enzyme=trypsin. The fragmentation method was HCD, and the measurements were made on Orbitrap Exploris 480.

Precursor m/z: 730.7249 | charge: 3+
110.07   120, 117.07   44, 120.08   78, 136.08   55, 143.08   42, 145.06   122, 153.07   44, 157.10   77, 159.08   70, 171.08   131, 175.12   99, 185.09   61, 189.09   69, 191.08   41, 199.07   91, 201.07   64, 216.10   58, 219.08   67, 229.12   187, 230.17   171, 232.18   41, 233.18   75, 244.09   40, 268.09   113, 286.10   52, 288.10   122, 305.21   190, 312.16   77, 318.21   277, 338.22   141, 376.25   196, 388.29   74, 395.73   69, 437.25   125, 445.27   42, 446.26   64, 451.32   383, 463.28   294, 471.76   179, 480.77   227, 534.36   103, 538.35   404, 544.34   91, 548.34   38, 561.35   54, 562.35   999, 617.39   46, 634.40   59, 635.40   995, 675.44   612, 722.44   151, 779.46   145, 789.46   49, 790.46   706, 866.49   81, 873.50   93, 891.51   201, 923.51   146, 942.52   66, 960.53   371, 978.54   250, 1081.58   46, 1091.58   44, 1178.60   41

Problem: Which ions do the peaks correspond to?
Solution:
451.32  y1+
538.35  y2+
635.40  y3+
318.21  y3++
722.44  y4+
779.46  y5+
866.49  y6+
923.51  y7+
1081.58  y9+
376.25  b1+
463.28  b2+
562.35  b3+
675.44  b4+
790.46  b5+
891.51  b6+
978.54  b7+
617.39  y3-H2O+
445.27  b2-H2O+
544.34  b3-H2O+
873.50  b6-H2O+
960.53  b7-H2O+
1091.58  b8-H2O+
1178.60  b9-H2O+
534.36  a3+
117.07  internal GS-CO
145.06  internal GS
157.10  internal SP-CO
159.08  internal SA
171.08  internal TS-H2O
185.09  internal SP
189.09  internal TS
191.08  internal SM-CO
201.07  internal SM-H2O
216.10  internal SAG
219.08  internal SM
229.12  internal LD
305.21  cleaved tag

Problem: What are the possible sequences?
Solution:
1) [TMTpro]-ASVLDTSMSAGSGSPSK[TMTpro] 99%

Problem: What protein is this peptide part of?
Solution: LIM and calponin homology domains-containing protein 1 (LIMCH1, Q9UPQ0), residues 510 to 526.

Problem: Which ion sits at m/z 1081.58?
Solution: Ion: y9+. m/z: 1081.58. Corresponds to the last 9 residues (SAGSGSPSK), charge 1+.

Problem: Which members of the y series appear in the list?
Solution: y1, y2, y3, y4, y5, y6, y7 and y9.

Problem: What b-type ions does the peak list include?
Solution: b1, b2, b3, b4, b5, b6 and b7.